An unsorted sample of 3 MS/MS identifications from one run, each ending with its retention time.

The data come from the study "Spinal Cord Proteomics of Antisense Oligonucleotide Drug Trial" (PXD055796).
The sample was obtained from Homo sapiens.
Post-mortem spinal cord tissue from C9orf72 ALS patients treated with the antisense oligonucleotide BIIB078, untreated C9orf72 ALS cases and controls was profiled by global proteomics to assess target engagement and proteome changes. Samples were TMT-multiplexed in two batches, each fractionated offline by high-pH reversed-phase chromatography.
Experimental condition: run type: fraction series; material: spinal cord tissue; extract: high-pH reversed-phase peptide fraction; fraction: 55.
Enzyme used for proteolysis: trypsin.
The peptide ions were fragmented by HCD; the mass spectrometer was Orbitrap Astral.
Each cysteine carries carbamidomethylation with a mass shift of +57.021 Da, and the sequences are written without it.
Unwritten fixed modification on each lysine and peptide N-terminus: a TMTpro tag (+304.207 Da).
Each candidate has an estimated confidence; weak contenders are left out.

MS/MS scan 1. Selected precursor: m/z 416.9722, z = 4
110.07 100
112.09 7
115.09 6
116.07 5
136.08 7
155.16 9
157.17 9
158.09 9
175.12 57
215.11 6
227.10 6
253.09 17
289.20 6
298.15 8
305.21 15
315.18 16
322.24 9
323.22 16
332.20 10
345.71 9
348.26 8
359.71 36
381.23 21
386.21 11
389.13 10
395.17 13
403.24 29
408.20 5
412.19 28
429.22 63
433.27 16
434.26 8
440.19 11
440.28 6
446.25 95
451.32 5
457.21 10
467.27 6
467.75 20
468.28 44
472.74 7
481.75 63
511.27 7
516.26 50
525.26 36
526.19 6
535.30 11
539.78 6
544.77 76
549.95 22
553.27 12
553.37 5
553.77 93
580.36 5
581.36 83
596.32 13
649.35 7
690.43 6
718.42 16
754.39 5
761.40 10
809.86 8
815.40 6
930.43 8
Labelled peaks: y1 +R = 175.12; y2 +R[+0.9840] = 332.20; y3 +N = 446.25; b1 +Y = 468.28; b2 +L = 581.36; b3 +H = 718.42; b3 2+ = 359.71; b5 2+ +DE = 481.75; b6 2+ +S = 525.26; b7 2+ +G = 553.77; y1-NH3 = 158.09; y2-NH3 = 315.18; y3-NH3 = 429.22; y3-NH3 2+ = 215.11; y7-NH3 = 815.40; y7-NH3 2+ = 408.20; y8-NH3 = 930.43; b5-H2O 2+ = 472.74; b6-H2O 2+ = 516.26; b7-H2O 2+ = 544.77; a1 = 440.28; a2 = 553.37; a3 = 690.43; internal HD = 253.09; internal DESG = 389.13; H immonium = 110.07; R-NH3 immonium = 112.09; Y immonium = 136.08; intact tag = 305.21
Assignment: YLHDESGLNR[+0.9840]R
Confidence: fairly high, 90%
Other possibilities: nothing close
RT: 1.9 min

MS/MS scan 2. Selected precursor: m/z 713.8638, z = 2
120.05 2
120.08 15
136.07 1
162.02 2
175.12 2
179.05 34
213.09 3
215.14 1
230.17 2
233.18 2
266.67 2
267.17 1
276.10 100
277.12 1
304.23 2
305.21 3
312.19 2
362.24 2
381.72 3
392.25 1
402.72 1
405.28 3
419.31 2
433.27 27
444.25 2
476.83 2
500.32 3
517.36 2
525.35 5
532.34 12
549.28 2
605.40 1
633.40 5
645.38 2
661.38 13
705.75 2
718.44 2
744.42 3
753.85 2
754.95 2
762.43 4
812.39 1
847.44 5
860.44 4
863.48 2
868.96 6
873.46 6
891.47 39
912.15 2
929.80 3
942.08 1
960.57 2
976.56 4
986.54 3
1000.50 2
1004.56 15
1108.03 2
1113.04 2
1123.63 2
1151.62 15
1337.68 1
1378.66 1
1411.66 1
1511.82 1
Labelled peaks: y1 +C = 179.05; y2 +P = 276.10; b1 +Q = 433.27; b2 +V = 532.34; b3 +E = 661.38; b4 +T = 762.43; b5 +E = 891.47; b6 +L = 1004.56; b7 +F = 1151.62; b4-H2O = 744.42; b5-H2O = 873.46; b6-H2O = 986.54; a1 = 405.28; a5 = 863.48; a6 = 976.56; a7 = 1123.63; F immonium = 120.08; intact tag = 305.21
Assignment: QVETELFPC
Confidence: high, 99%
Other possibilities: nothing close
RT: 9.9 min

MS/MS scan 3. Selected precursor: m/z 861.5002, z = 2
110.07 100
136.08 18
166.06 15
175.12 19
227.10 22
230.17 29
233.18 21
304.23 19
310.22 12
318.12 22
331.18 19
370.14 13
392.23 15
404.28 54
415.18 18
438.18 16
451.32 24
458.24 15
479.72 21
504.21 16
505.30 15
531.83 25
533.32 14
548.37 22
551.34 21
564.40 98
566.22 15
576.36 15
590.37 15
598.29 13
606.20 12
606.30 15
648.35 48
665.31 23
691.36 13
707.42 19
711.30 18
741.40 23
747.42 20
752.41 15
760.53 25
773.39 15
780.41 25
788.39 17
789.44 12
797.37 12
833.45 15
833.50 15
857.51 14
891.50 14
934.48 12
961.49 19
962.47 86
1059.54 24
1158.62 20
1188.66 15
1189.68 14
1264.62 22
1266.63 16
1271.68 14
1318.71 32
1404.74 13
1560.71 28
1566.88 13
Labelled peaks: y1 +K = 451.32; y2 +I = 564.40; y4 +PV = 760.53; y8 = 1189.68; y9 +E = 1318.71; b1 +V = 404.28; b2 +E = 533.32; b3 +N[+0.9840] = 648.35; b6 +GQE = 962.47; b7 +P = 1059.54; b9 +VI = 1271.68; a6 = 934.48
Assignment: VEN[+0.9840]GQEPVIK
Confidence: high, 99%
Other possibilities: nothing close
RT: 5.2 min